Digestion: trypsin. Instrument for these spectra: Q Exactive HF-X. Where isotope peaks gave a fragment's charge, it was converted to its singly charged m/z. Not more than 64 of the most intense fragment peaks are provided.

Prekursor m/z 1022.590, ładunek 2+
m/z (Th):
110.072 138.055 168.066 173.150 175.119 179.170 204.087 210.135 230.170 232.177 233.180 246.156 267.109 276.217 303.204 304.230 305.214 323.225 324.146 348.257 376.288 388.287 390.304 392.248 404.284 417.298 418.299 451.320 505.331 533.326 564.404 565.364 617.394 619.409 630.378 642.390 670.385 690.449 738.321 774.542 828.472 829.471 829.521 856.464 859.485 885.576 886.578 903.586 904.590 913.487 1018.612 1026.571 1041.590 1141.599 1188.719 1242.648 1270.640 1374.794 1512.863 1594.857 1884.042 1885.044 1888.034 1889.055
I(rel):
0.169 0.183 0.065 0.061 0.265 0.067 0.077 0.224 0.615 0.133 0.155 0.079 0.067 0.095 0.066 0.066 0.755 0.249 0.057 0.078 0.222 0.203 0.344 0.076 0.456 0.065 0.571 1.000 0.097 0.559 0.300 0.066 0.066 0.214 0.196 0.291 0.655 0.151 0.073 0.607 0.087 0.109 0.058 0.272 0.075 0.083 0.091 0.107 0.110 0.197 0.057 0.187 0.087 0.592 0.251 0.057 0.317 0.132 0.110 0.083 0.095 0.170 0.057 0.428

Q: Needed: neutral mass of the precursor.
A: 2043.165 Da = 2 × (m/z − 1.00728).

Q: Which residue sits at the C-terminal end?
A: Lysine (K).

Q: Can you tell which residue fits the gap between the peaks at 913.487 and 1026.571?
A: The residue mass of leucine or isoleucine (L/I) is 113.084, which matches the gap of 113.084.

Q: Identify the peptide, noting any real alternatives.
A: [TMTpro]-VEHWGLDEPLLK[TMTpro]
Confidence: 0.99

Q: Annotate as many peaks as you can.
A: 451.320 -> y1, 305.214 -> cleaved tag, 670.385 -> b3, 774.542 -> y4, 1141.599 -> b7, 533.326 -> b2, 404.284 -> b1, 1270.640 -> b8, 564.404 -> y2, 642.390 -> a3, 856.464 -> b4, 1188.719 -> y8, 376.288 -> a1, 913.487 -> b5, 1026.571 -> b6, 110.072 -> immonium H, 1374.794 -> y9, 904.590 -> y5+i, 903.586 -> y5, 505.331 -> a2, 886.578 -> y5-H2O+i, 828.472 -> a4, 885.576 -> y5-H2O, 267.109 -> int EH, 1242.648 -> a8, 1018.612 -> y6, 324.146 -> int HW

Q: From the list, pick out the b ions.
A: b1, b2, b3, b4, b5, b6, b7 and b8.

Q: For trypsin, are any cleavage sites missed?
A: No.

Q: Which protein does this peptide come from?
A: HLA class II histocompatibility antigen, DR alpha chain (HLA-DRA, P01903), residues 190 to 201; the same sequence is also encoded elsewhere (other genes: 1).

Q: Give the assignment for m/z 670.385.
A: The peak at m/z 670.385 belongs to b3, i.e. the first 3 residues (VEH), charge 1+.